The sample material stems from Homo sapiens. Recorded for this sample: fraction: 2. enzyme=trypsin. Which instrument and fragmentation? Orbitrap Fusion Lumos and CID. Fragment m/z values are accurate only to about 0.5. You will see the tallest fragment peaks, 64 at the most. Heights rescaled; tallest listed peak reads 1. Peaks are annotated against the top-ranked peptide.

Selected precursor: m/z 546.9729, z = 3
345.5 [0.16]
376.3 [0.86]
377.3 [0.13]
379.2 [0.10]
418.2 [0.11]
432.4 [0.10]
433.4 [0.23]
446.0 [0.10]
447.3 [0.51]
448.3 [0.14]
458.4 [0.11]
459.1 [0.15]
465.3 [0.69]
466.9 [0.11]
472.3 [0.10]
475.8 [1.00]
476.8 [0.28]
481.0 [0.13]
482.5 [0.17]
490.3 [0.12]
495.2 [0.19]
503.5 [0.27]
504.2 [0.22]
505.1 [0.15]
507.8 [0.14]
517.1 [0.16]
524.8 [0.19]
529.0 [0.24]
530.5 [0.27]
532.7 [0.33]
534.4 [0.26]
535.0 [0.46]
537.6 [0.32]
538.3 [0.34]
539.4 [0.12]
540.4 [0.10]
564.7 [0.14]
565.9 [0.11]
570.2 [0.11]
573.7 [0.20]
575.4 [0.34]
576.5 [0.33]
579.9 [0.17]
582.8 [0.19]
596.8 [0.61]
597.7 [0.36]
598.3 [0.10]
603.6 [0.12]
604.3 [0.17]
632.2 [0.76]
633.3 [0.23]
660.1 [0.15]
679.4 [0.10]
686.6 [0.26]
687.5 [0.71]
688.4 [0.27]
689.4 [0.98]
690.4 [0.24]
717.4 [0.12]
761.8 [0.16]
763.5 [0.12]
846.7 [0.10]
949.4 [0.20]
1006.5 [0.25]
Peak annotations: [(376.3, "y1+"), (447.3, "y2+"), (690.4, "y4+"), (532.7, "y7++"), (582.8, "y8++"), (689.4, "b4+"), (949.4, "b6+"), (1006.5, "b7+"), (596.8, "b8++"), (632.2, "b9++"), (377.3, "y1+ 13C"), (448.3, "y2+ 13C")]
Peptide: [+229.1629]-NMTIPYGWAK[+229.1629]
Posterior probability: 99%
Other candidates: none in contention
Chemical formula: C71[13C]8H121N15[15N]2O18S | Cleavages seen: 7 of 9 | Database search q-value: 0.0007 | Protein match: 1-acylglycerol-3-phosphate O-acyltransferase ABHD5 (ABHD5, Q8WTS1) | Protein positions: 265-274 | Species: Homo sapiens | Precursor neutral mass: 1637.897 Da | Residues whose order the peaks leave open: N1-M2, P5-Y6